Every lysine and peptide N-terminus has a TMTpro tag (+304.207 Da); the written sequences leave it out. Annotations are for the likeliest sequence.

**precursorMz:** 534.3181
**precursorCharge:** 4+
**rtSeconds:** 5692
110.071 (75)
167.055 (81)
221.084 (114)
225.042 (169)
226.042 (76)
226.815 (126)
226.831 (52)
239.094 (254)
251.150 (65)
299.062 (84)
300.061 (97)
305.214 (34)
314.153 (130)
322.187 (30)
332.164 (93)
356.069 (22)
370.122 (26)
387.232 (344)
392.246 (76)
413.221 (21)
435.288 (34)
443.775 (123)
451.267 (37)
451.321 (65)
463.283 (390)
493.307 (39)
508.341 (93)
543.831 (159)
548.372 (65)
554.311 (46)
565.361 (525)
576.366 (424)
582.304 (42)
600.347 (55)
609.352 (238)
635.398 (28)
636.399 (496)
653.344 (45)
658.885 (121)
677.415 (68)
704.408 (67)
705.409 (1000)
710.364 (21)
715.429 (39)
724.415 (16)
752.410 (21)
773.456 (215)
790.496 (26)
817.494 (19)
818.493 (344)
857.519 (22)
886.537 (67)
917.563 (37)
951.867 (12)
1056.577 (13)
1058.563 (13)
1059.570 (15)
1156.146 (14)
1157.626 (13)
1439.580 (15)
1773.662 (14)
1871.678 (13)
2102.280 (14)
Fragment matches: y1 = 451.321, y2 = 508.341, y3 = 565.361, y4 = 636.399, y5 = 773.456, y5²⁺ = 387.232, y6 = 886.537, y6²⁺ = 443.775, y7²⁺ = 493.307, y8²⁺ = 543.831, y9²⁺ = 609.352, y10²⁺ = 658.885, y11²⁺ = 715.429, b1 = 392.246, b2 = 463.283, b3 = 576.366, b4 = 705.409, b5 = 818.493, b6 = 917.563, y9-H2O²⁺ = 600.347, a2 = 435.288, a3 = 548.372, a4 = 677.415, a5 = 790.496, LH internal = 251.150, VMT-H2O internal = 314.153, LHA internal = 322.187, VMT internal = 332.164, TVLH internal = 451.267, Imm-H = 110.071, whole tag = 305.214
Ranked matches:
  SALELVMTVLHAGGK, probability 50%
  SALEIVMTVLHAGGK, probability 50%
I/L variants: identical fragment masses.
Neutral mass: 2133.243 Da

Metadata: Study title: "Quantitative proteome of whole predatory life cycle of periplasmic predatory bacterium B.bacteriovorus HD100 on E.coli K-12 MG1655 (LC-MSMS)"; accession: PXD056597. Organism: Bdellovibrio bacteriovorus HD100. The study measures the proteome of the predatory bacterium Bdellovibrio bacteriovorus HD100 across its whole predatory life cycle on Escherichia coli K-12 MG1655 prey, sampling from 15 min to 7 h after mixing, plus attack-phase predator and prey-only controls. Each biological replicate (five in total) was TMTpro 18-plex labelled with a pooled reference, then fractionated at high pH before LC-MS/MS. Experimental condition: strain: HD100 and K-12 MG1655; material: cell pellet; genotype: wild type; medium: Ca/HEPES buffer. Protease used: trypsin. The mass spectrometer used for acquisition was Orbitrap Fusion Lumos.